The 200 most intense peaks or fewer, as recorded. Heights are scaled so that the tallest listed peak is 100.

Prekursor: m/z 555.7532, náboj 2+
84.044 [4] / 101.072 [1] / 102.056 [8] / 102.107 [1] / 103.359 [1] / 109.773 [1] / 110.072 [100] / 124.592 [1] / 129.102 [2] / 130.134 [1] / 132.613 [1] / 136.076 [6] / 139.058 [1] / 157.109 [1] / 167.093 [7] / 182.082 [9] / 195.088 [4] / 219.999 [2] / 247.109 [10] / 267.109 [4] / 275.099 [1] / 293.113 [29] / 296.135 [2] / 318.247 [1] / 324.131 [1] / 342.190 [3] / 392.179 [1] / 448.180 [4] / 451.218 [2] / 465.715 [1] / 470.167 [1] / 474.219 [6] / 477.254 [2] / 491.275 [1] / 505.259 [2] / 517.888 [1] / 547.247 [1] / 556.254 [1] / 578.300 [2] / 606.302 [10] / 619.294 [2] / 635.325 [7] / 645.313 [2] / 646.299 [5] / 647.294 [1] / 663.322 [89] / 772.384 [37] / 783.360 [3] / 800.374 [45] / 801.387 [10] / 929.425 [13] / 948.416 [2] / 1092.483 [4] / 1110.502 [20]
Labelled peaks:
- 84.044: immonium E-H2O
- 101.072: immonium Q
- 102.056: immonium E
- 110.072: immonium H
- 136.076: immonium Y
- 167.093: internal GH-CO
- 182.082: y1
- 195.088: internal GH
- 267.109: internal HE
- 293.113: y2-H2O
- 296.135: internal TGH
- 324.131: internal GHE
- 342.190: b3
- 392.179: b7-NH3^2
- 448.180: y3
- 505.259: b4
- 547.247: prec-NH3^2
- 606.302: b5
- 635.325: a6
- 645.313: b6-H2O
- 646.299: b6-NH3
- 663.322: b6
- 772.384: a7
- 783.360: b7-NH3
- 800.374: b7
- 929.425: b8
- 1110.502: prec
Call: RGQYTGHEY, probability 99%
Modifications: none
Calculated mass: 1109.4890 Da
Share of listed intensity explained: 87%
Cleavages seen: 6 of 8
Organism: Homo sapiens
Observed mass: 1109.492 Da
Residues whose order the peaks leave open: R1-Q3

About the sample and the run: Derived from Homo sapiens. No protease step here; the peptides were measured undigested. Measurements were performed with orbitrap as the instrument.